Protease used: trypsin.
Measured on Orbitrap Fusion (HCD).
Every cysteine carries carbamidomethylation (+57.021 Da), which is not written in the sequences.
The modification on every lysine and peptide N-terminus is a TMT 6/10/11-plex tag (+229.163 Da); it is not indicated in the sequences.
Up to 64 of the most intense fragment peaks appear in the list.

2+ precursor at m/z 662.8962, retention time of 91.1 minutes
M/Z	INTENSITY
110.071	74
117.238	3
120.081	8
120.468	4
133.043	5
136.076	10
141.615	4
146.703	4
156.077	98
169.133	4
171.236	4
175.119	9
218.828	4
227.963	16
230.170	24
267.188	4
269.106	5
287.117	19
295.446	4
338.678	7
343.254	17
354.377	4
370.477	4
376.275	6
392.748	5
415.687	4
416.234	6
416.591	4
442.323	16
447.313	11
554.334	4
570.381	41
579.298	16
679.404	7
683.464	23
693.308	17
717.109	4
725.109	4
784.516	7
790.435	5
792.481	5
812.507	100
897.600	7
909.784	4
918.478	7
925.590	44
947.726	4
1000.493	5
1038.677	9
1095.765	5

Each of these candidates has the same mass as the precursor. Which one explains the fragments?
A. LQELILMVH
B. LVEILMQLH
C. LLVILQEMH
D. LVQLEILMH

Selected: D, LVQLEILMH. Series b and y, matched ions: 2 for A, 3 for B, 4 for C and 9 for D.

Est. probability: 99%
Annotation: 812.507 b5+, 156.077 y1+, 110.071 imm. H, 925.590 b6+, 570.381 b3+, 230.170 tag ion, 683.464 b4+, 287.117 y2+, 343.254 b1+, 442.323 b2+, 1038.677 b7+, 897.600 a6+, 784.516 a5+, 269.106 y2-H2O+